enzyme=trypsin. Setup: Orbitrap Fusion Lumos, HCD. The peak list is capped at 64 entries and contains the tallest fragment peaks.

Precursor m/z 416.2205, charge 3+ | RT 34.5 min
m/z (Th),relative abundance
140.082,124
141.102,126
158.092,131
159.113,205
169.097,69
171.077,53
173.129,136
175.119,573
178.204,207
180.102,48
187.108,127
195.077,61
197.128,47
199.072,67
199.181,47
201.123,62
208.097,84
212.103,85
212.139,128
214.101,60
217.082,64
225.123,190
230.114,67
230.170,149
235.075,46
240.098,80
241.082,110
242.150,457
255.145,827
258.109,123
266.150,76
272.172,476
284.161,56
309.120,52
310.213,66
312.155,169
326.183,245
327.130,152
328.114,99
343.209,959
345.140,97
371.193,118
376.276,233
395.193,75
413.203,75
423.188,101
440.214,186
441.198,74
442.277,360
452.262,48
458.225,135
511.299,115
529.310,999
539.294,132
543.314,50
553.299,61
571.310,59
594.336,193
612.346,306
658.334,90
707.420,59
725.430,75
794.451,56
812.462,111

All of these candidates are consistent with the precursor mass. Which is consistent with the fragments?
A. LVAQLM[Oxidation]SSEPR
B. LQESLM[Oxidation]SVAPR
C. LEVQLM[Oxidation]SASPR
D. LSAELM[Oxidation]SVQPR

B, LQESLM[Oxidation]SVAPR. The b and y ion matches total 2 for A, 9 for B, 2 for C and 3 for D.

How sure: firm
Peak annotations: 141.10 -> internal AP-CO | 158.09 -> y1-NH3 | 159.11 -> internal SV-CO | 169.10 -> internal AP | 173.13 -> internal SL-CO | 175.12 -> y1 | 187.11 -> internal SV | 199.07 -> internal ES-H2O | 201.12 -> internal SL | 217.08 -> internal ES | 225.12 -> b2-NH3 | 230.11 -> internal QE-CO | 235.08 -> internal M[Oxidation]S | 240.10 -> internal QE-H2O | 242.15 -> b2 | 255.15 -> y2-NH3 | 258.11 -> internal QE | 272.17 -> y2 | 326.18 -> y3-NH3 | 327.13 -> internal QES-H2O | 343.21 -> y3 | 345.14 -> internal QES | 371.19 -> b3 | 440.21 -> b4-H2O | 441.20 -> b4-NH3 | 442.28 -> y4 | 458.23 -> b4 | 511.30 -> y5-H2O | 529.31 -> y5 | 543.31 -> a5 | 553.30 -> b5-H2O | 571.31 -> b5 | 612.35 -> y6-CH4SO | 658.33 -> y6-H2O | 725.43 -> y7-CH4SO | 812.46 -> y8-CH4SO